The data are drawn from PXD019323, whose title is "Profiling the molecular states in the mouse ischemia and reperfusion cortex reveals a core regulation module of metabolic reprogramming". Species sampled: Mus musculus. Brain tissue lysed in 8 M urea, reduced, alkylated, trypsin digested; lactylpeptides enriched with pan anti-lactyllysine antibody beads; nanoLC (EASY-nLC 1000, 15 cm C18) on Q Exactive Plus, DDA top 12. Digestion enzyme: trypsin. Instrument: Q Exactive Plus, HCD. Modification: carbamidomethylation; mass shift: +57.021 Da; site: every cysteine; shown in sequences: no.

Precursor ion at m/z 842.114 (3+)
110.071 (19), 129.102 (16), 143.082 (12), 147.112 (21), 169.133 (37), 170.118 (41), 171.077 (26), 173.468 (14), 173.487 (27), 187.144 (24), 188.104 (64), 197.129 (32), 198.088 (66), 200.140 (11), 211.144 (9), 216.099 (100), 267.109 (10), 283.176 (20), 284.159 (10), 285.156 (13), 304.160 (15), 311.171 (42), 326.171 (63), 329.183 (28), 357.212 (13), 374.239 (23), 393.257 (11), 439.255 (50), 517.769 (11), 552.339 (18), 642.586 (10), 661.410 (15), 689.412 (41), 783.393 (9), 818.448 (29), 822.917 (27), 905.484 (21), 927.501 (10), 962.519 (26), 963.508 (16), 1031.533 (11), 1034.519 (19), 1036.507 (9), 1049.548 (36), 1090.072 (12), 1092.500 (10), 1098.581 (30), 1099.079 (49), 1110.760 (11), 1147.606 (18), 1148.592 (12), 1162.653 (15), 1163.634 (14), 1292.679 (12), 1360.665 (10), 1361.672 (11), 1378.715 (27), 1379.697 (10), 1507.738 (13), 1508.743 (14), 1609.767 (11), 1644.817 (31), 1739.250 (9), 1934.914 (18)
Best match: NTLPVELLHESELSGSETK[hydroxyisobutyryl]NIK
Certainty: 0.90
Modified residues: hydroxyisobutyrylation on K19
Molecular formula: C109H182N28O40
Matched intensity: 69%
Residues whose order the peaks leave open: N1-T2, P4-L8, S11-E12, T18-K19, N20-I21
Identified fragments:
110.071 19 immonium H
129.102 16 y1-H2O
143.082 12 ?
147.112 21 y1
169.133 37 PV-CO internal
170.118 41 ?
171.077 26 ?
173.468 14 ?
173.487 27 ?
187.144 24 ?
188.104 64 a2
197.129 32 PV internal
198.088 66 b2-H2O
200.140 11 ?
211.144 9 LP internal
216.099 100 b2
267.109 10 HE internal
283.176 20 ?
284.159 10 ?
285.156 13 ?
304.160 15 ?
311.171 42 b3-H2O
326.171 63 PVE internal
329.183 28 b3
357.212 13 y3-NH3
374.239 23 y3
393.257 11 ?
439.255 50 LPVE internal
517.769 11 ?
552.339 18 PVELL internal
642.586 10 ?
661.410 15 ?
689.412 41 y5
783.393 9 ?
818.448 29 y6
822.917 27 y14^2
905.484 21 y7
927.501 10 ?
962.519 26 y8
963.508 16 ?
1031.533 11 y9-H2O
1034.519 19 ?
1036.507 9 ?
1049.548 36 y9
1090.072 12 y19-NH3^2
1092.500 10 ?
1098.581 30 y19^2
1099.079 49 y19^2+i
1110.760 11 ?
1147.606 18 ?
1148.592 12 ?
1162.653 15 y10
1163.634 14 ?
1292.679 12 ?
1360.665 10 ?
1361.672 11 y12-NH3
1378.715 27 y12
1379.697 10 ?
1507.738 13 y13
1508.743 14 y13+i
1609.767 11 ?
1644.817 31 y14
1739.250 9 ?
1934.914 18 ?